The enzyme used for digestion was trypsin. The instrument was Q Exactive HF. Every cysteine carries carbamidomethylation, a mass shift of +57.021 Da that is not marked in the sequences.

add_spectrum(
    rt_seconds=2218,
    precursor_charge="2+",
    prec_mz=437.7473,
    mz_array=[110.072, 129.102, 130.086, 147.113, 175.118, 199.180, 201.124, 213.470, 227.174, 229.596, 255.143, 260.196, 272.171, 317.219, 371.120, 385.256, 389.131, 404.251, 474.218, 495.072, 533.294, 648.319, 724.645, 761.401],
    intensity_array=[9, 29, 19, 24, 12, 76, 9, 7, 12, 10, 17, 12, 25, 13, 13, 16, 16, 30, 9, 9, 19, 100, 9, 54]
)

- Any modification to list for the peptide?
  None to report.

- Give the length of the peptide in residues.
  The peptide is 8 residues long.

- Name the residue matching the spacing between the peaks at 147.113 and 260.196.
  Observed difference: 113.083. Matching residue: leucine or isoleucine (L/I). Residue mass: 113.084.

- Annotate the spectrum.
  147.113 = y1 +K | 260.196 = y2 +L | 317.219 = y3 +G | 404.251 = y4 +S | 533.294 = y5 +E | 648.319 = y6 +D | 761.401 = y7 +L | 227.174 = b2 +LL | 129.102 = y1-H2O | 130.086 = y1-NH3 | 199.180 = a2 | 389.131 = internal DESG

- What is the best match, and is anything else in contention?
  {"LLDESGLK": "very strong, 99%"}

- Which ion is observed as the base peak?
  The ion y6 gives the peak at m/z 648.319; it corresponds to the last 6 residues (DESGLK), charge 1+.

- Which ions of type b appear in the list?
  b2.

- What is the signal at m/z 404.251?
  Peak m/z 404.251 -> y4: the last 4 residues (SGLK), charge 1+.

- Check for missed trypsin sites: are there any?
  It has none.